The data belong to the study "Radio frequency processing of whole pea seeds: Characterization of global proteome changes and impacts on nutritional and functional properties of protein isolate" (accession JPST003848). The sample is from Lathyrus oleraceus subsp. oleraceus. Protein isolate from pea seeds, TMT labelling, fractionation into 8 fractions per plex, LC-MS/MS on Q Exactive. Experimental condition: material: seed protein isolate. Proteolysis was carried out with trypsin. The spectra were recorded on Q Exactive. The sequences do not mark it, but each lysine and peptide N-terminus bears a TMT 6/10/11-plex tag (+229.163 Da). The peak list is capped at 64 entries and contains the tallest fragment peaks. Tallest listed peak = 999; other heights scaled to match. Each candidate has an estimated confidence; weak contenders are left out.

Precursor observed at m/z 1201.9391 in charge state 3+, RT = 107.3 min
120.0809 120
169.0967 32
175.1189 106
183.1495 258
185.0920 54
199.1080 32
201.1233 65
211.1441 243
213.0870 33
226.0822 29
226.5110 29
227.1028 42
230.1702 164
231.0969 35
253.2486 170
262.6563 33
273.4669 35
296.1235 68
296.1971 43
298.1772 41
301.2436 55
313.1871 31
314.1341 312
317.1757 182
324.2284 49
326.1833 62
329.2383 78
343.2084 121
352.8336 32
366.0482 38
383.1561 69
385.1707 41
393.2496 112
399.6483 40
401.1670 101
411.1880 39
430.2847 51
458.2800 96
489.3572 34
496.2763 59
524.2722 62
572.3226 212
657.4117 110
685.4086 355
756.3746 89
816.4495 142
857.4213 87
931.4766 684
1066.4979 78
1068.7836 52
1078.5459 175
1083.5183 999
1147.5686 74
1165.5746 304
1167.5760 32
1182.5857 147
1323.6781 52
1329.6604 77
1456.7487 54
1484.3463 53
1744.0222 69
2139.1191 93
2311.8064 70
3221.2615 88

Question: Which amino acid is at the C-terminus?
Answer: Arginine (R)

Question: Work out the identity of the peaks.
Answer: 175.12 (y1); 343.21 (y3); 756.37 (y8); 857.42 (y9); 1083.52 (y11); 1182.59 (y12); 1329.66 (y13); 329.24 (b1); 458.28 (b2); 572.32 (b3); 685.41 (b4); 816.45 (b5); 931.48 (b6); 1078.55 (b7); 1165.57 (b8); 326.18 (y3-17); 1066.50 (y11-17); 1147.57 (b8-18); 301.24 (a1); 430.28 (a2); 657.41 (a4); 169.10 (int(PA)); 183.15 (int(PI-28)); 185.09 (int(SP)); 199.11 (int(PT)); 201.12 (int(IS)); 211.14 (int(PI)); 213.09 (int(DP)); 227.10 (int(PE)); 231.10 (int(ET)); 296.12 (int(PTD-18)); 314.13 (int(PTD)); 324.23 (int(PII)); 385.17 (int(PETG)); 401.17 (int(SPTD)); 411.19 (int(PTDP)); 524.27 (int(PTDPI)); 120.08 (imm. F); 230.17 (tag ion)

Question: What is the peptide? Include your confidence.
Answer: VENIMDFSWSPTDPIISLFVPETGGGNQPAR, 0.99

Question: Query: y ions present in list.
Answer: y1, y3, y8, y9, y11, y12 and y13.